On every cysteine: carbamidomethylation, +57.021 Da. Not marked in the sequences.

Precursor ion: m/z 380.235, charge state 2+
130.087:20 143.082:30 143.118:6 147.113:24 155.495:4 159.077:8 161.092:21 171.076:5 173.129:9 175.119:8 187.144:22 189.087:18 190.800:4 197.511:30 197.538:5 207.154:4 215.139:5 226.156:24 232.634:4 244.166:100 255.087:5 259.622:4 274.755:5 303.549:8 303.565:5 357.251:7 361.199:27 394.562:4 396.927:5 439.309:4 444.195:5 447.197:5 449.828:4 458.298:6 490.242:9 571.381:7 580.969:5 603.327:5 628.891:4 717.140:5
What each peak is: y1 +K = 147.113; y2 +P = 244.166; y3 +L = 357.251; y4 +T = 458.298; y5 +L = 571.381; b2 +ST = 189.087; y1-NH3 = 130.087; y2-H2O = 226.156; b2-H2O = 171.076; a2 = 161.092; TL-CO internal = 187.144; TL internal = 215.139
Best match: STLTLPK
How sure: 99%
PTMs: none; Monoisotopic mass: 758.4538 Da; Share of listed intensity explained: 54%; Backbone bonds with an ion: 5 of 6; Neutral mass: 758.455 Da; Cleavage: one end was not made by the enzyme; Residues the ladder does not order: S1-T2

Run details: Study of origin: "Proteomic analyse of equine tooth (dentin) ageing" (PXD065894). Sample source (organism): Equus caballus. Protease: trypsin. Instrument | Q Exactive HF.